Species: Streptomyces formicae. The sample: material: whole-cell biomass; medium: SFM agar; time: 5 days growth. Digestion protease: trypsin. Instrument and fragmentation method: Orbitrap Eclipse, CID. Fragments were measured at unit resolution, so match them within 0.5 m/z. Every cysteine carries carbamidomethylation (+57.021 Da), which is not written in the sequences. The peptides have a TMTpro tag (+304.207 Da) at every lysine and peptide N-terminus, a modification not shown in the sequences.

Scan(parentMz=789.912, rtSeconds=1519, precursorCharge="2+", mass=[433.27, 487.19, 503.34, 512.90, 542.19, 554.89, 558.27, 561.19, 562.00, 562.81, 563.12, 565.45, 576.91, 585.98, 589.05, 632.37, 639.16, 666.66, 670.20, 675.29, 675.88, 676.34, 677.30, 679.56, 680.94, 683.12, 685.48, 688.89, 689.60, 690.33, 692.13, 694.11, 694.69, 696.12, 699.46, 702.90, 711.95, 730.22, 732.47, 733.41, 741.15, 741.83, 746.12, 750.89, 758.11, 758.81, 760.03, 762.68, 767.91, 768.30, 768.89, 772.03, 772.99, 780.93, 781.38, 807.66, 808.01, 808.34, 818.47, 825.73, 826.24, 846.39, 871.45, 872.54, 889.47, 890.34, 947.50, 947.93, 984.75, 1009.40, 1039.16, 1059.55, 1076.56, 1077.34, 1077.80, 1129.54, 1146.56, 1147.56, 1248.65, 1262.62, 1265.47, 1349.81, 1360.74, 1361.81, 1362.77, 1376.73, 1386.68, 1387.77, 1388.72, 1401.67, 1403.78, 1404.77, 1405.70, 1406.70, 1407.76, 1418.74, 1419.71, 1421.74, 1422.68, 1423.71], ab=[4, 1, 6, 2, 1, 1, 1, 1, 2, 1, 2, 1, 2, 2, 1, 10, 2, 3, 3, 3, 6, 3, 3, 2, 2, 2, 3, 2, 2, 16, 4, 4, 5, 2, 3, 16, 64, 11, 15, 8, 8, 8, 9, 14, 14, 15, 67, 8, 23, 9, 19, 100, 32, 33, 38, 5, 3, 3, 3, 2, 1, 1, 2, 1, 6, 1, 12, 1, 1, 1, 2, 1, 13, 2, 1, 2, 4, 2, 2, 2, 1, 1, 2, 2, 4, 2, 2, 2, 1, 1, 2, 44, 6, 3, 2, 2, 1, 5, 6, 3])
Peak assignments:
503.34: y4
632.37: y5
889.47: y7
1146.56: y9
433.27: b1
690.33: b3
818.47: b4
947.50: b5
1076.56: b6
1147.56: b7
1404.77: b9
702.90: b9^2
871.45: y7-H2O
1386.68: b9-H2O
1376.73: a9
781.38: parent-H2O^2
872.54: y7-H2O iso1
890.34: y7 iso1
1405.70: b9 iso1
Top candidate: QQEQEEATRR, probability 99%
Bonds covered: 7 of 9
Protein's organism: Streptomyces formicae
Neutral mass: 1577.809 Da
Order not shown by the fragments: Q2-E3, T8-R9